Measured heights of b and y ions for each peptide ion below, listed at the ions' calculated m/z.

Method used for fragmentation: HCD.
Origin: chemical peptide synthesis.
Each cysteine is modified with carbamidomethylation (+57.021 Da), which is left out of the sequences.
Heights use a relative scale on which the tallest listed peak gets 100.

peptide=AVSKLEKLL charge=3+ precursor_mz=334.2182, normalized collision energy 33
132.102 96 = y1+, 171.113 66 = b2+, 245.186 45 = y2+, 258.145 51 = b3+, 372.255 28 = y6++, 373.281 100 = y3+,
415.771 36 = y7++, 499.324 26 = b5+, 502.324 55 = y4+, 615.408 66 = y5+, 743.503 15 = y6+, 830.535 11 = y7+

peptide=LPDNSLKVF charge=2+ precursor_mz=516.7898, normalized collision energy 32
166.086 26 = y1+, 211.144 7 = b2+, 265.155 19 = y2+, 326.171 3 = b3+, 384.716 1 = b7++, 393.250 10 = y3+,
434.250 8 = b8++, 440.214 3 = b4+, 460.248 100 = y8++, 506.334 3 = y4+, 527.246 17 = b5+, 593.366 4 = y5+,
640.330 11 = b6+, 707.409 10 = y6+, 768.425 16 = b7+, 822.436 19 = y7+, 867.493 3 = b8+, 919.488 17 = y8+

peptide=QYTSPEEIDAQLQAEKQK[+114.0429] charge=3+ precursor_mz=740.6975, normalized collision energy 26
261.156 18 = y1+, 292.129 15 = b2+, 389.214 9 = y2+, 393.177 6 = b3+, 423.227 4 = y6++, 479.769 8 = y7++,
480.209 4 = b4+, 517.309 17 = y3+, 579.317 2 = y9++, 636.831 4 = y10++, 646.352 21 = y4+, 693.373 5 = y11++,
706.304 3 = b6+, 717.389 48 = y5+, 757.894 5 = y12++, 822.415 4 = y13++, 835.347 10 = b7+, 845.448 35 = y6+,
870.942 100 = y14++, 914.458 21 = y15++, 948.431 5 = b8+, 958.532 25 = y7+, 964.982 24 = y16++, 980.468 2 = b17++,
1063.458 5 = b9+, 1086.590 6 = y8+, 1134.495 2 = b10+, 1157.627 6 = y9+, 1262.554 5 = b11+, 1272.654 6 = y10+,
1385.738 3 = y11+

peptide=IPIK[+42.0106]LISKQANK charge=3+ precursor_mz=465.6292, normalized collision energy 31
147.113 17 = y1+, 211.144 15 = b2+, 261.156 9 = y2+, 332.193 9 = y3+, 338.193 3 = y6++, 451.277 2 = y8++,
460.251 14 = y4+, 494.334 35 = b4+, 536.330 53 = y9++, 588.346 9 = y5+, 592.872 50 = y10++, 607.418 17 = b5+,
641.398 100 = y11++, 675.378 32 = y6+, 788.462 26 = y7+, 901.547 30 = y8+, 1071.652 20 = y9+

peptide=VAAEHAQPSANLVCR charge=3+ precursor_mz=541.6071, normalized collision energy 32
171.113 39 = b2+, 175.119 15 = y1+, 242.150 2 = b3+, 254.629 2 = b5++, 335.150 27 = y2+, 354.177 11 = b7++,
402.704 2 = b8++, 434.218 78 = y3+, 446.220 7 = b9++, 458.737 34 = y8++, 508.251 11 = b5+, 538.760 5 = b11++,
547.302 38 = y4+, 579.289 24 = b6+, 595.302 3 = b12++, 626.814 22 = y11++, 661.345 79 = y5+, 691.336 3 = y12++,
707.347 72 = b7+, 726.854 33 = y13++, 732.382 61 = y6+, 762.373 57 = y14++, 819.414 30 = y7+, 891.432 6 = b9+,
916.467 100 = y8+, 962.469 8 = b10+, 1044.526 23 = y9+, 1076.512 13 = b11+, 1115.563 21 = y10+

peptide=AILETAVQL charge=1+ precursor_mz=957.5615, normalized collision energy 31
185.128 49 = b2+, 260.160 44 = y2+, 298.213 52 = b3+, 359.229 15 = y3+, 427.255 48 = b4+, 430.266 4 = y4+,
528.303 42 = b5+, 531.314 5 = y5+, 599.340 100 = b6+, 698.408 30 = b7+, 826.467 4 = b8+

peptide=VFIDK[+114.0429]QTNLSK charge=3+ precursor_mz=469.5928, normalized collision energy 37
147.113 49 = y1+, 234.145 100 = y2+, 247.144 52 = b2+, 347.229 32 = y3+, 461.272 37 = y4+, 466.762 10 = y7++,
524.275 11 = y8++, 562.320 78 = y5+, 580.817 5 = y9++, 654.351 7 = y10++, 690.378 52 = y6+, 932.516 18 = y7+,
1047.543 51 = y8+, 1160.627 3 = y9+

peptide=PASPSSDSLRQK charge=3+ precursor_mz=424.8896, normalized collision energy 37
147.113 12 = y1+, 169.097 66 = b2+, 256.129 46 = b3+, 272.682 2 = y4++, 275.171 4 = y2+, 316.198 15 = y5++,
353.182 2 = b4+, 373.711 4 = y6++, 417.227 8 = y7++, 431.272 24 = y3+, 440.214 6 = b5+, 460.743 14 = y8++,
509.270 41 = y9++, 544.357 22 = y4+, 552.786 9 = y10++, 631.389 83 = y5+, 642.273 2 = b7+, 746.416 45 = y6+,
833.448 65 = y7+, 920.480 100 = y8+, 1017.532 17 = y9+

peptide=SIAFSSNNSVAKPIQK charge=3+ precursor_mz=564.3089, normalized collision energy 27
147.113 2 = y1+, 201.123 23 = b2+, 272.160 10 = b3+, 275.171 1 = y2+, 485.308 9 = y4+, 549.817 2 = y10++,
593.333 8 = y11++, 613.403 2 = y5+, 636.849 32 = y12++, 684.440 4 = y6+, 710.383 32 = y13++, 745.902 100 = y14++,
783.509 2 = y7+, 870.541 2 = y8+, 984.584 1 = y9+

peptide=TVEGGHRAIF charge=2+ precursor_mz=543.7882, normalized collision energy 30
166.086 26 = y1+, 201.123 57 = b2+, 330.166 7 = b3+, 369.188 3 = b7++, 379.209 6 = y7++, 404.707 26 = b8++,
443.730 43 = y8++, 461.249 25 = b9++, 493.264 12 = y9++, 506.309 6 = y4+, 643.367 4 = y5+, 700.389 6 = y6+,
737.369 3 = b7+, 757.410 48 = y7+, 808.406 7 = b8+, 886.453 100 = y8+

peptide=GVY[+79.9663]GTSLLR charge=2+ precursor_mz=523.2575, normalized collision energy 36
157.097 22 = b2+, 175.119 24 = y1+, 288.203 11 = y2+, 400.127 10 = b3+, 401.287 9 = y3+, 457.148 2 = b4+,
488.319 19 = y4+, 494.747 4 = y8++, 589.367 15 = y5+, 646.388 64 = y6+, 871.396 20 = b8+, 889.418 100 = y7+

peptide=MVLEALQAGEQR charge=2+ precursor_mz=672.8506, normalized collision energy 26
175.119 5 = y1+, 231.116 84 = b2+, 303.178 15 = y2+, 344.200 33 = b3+, 432.220 8 = y3+, 436.733 3 = y8++,
473.243 23 = b4+, 489.242 54 = y4+, 501.254 3 = y9++, 544.280 31 = b5+, 557.796 24 = y10++, 560.279 73 = y5+,
607.330 3 = y11++, 657.364 18 = b6+, 688.337 94 = y6+, 785.423 8 = b7+, 801.421 83 = y7+, 856.460 10 = b8+,
872.458 100 = y8+, 1001.501 81 = y9+, 1114.585 84 = y10+, 1213.654 5 = y11+

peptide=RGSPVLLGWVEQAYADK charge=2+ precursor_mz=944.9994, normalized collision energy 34
147.113 67 = y1+, 262.140 100 = y2+, 301.162 11 = b3+, 333.177 93 = y3+, 390.740 15 = b8++, 483.780 23 = b9++,
496.240 70 = y4+, 497.283 18 = b5+, 533.314 17 = b10++, 567.277 44 = y5+, 597.835 11 = b11++, 610.367 53 = b6+,
661.864 7 = b12++, 695.336 18 = y6+, 697.383 36 = b13++, 723.451 70 = b7+, 780.473 73 = b8+, 824.378 20 = y7+,
923.447 14 = y8+, 966.552 76 = b9+, 1065.620 58 = b10+, 1109.526 6 = y9+, 1194.663 89 = b11+, 1279.632 8 = y11+,
1322.722 33 = b12+, 1392.716 5 = y12+, 1393.759 41 = b13+, 1556.822 19 = b14+, 1627.859 18 = b15+, 1742.886 22 = b16+

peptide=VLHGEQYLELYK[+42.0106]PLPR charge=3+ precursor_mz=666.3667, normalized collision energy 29
175.119 3 = y1+, 241.658 7 = y4++, 272.172 12 = y2+, 326.711 8 = y5++, 332.674 2 = b6++, 350.219 3 = b3+,
385.256 2 = y3+, 408.242 5 = y6++, 414.206 5 = b7++, 464.784 4 = y7++, 470.748 4 = b8++, 482.309 100 = y4+,
535.269 6 = b9++, 536.283 4 = b5+, 652.414 28 = y5+, 664.341 13 = b6+, 815.477 43 = y6+, 827.405 27 = b7+,
928.561 20 = y7+, 940.489 12 = b8+, 1057.604 18 = y8+, 1069.531 30 = b9+, 1170.688 2 = y9+, 1182.615 12 = b10+,
1345.679 8 = b11+